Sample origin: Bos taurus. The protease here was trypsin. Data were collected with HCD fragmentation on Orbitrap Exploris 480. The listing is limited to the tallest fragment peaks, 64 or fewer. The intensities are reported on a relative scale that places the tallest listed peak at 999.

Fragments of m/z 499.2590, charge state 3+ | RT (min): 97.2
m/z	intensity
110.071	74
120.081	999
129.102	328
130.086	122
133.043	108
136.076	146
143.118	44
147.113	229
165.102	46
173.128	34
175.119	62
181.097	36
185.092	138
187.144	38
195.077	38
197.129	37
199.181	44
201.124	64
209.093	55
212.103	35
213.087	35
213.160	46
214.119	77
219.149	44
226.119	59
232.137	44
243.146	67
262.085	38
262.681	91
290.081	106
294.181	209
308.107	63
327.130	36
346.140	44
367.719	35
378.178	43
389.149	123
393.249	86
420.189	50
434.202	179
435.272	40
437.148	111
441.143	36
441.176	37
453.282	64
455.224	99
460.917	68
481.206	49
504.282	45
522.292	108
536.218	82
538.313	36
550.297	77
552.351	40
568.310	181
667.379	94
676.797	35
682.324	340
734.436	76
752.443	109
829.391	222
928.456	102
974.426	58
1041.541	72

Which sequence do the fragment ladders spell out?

Given a precursor m/z of 499.2590 and a charge of 3+, the neutral mass equals 1494.755 Da.

y series | from C-terminus | start H2O + H+ (19.018):
y1 147.113: +128.095 = K
y2 294.181: +147.068 = F
y3 393.249: +99.068 = V
y4 522.292: +129.043 = E
y5 682.324: +160.032 = C(+57.02)
y6 829.391: +147.067 = F
y7 928.456: +99.065 = V
y8 1041.541: +113.085 = L/I
Beyond the last y ion, up to the whole peptide (MH+): 454.22 = an open gap

Series: b; read from: N-terminus; start: a proton (1.007):
b2 213.087: +212.080 = a mass that would fit D + P
b3 327.130: +114.043 = N
b4 455.224: +128.094 = K
b5 568.310: +113.086 = L/I
b6 667.379: +99.069 = V

From these steps alone: <gap 212.080>NKLVFC[+57.0215]EVFK. Each L may be isoleucine.

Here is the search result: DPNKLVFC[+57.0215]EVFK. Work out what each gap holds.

DP accounts for the 212.080 gap (calc. 212.080).
Its calculated mass is 1494.754 Da, and the precursor gives 1494.755.

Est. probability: 0.99
Peaks accounted for: 120.081 (imm F), 129.102 (y(1)-H2O), 130.086 (y(1)-NH3), 133.043 (imm C(cam)), 147.113 (y(1)), 185.092 (a(2)), 195.077 (b(2)-H2O), 197.129 (y(3)++), 212.103 (internal-PN), 213.087 (b(2)), 213.160 (internal-LV), 243.146 (internal-NK), 262.085 (internal-C[+57.0215]E-CO), 290.081 (internal-C[+57.0215]E), 294.181 (y(2)), 308.107 (internal-FC[+57.0215]), 327.130 (b(3)), 389.149 (internal-C[+57.0215]EV), 393.249 (y(3)), 437.148 (internal-FC[+57.0215]E), 453.282 (internal-PNKL), 455.224 (b(4)), 460.917 (y(11)+++), 504.282 (y(4)-H2O), 522.292 (y(4)), 536.218 (internal-VFC[+57.0215]E), 550.297 (b(5)-H2O), 552.351 (internal-PNKLV), 568.310 (b(5)), 667.379 (b(6)), 682.324 (y(5)), 829.391 (y(6)), 928.456 (y(7)), 1041.541 (y(8))